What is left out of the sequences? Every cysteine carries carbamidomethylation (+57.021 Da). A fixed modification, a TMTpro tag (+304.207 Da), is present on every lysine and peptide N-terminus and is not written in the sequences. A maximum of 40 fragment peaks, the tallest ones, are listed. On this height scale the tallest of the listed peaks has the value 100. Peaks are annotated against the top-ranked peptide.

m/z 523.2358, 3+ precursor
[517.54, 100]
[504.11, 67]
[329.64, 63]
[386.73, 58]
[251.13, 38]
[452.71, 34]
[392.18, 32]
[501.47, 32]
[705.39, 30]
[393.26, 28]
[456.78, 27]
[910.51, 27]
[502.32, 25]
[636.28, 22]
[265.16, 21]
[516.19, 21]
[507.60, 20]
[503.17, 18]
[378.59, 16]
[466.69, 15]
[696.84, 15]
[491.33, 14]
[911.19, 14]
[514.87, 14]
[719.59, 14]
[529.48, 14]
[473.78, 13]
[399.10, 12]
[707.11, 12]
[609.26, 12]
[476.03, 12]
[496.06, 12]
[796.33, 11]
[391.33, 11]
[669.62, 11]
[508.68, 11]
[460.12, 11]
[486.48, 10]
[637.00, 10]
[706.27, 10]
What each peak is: 265.16 = b2^2, 329.64 = b3^2, 386.73 = b4^2, 392.18 = b1, 399.10 = y6^2, 466.69 = b5^2, 501.47 = a2, 517.54 = prec-18^3, 529.48 = b2, 636.28 = y5, 796.33 = y6, 910.51 = y7
Assignment: SHENCDQSMR
Confidence in the match: 99%
Theoretical neutral mass: 1566.6840 Da | Cleavages seen: 5 of 9 | Observed mass: 1566.686 Da

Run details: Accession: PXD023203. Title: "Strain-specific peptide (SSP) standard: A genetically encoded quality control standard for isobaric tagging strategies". The material is from Mus musculus. Experimental condition: material: liver; mixed channels: liver from 8 mouse strains (129S1/SvImJ, A/J, C57BL/6J, CAST/EiJ, NOD/ShiLtJ, NZO/HlLtJ, PWK/PhJ, WSB/EiJ). Protease for the digest: trypsin. The instrument was Orbitrap Eclipse, and the fragmentation method was CID. Expect fragment mass errors of up to 0.5 m/z.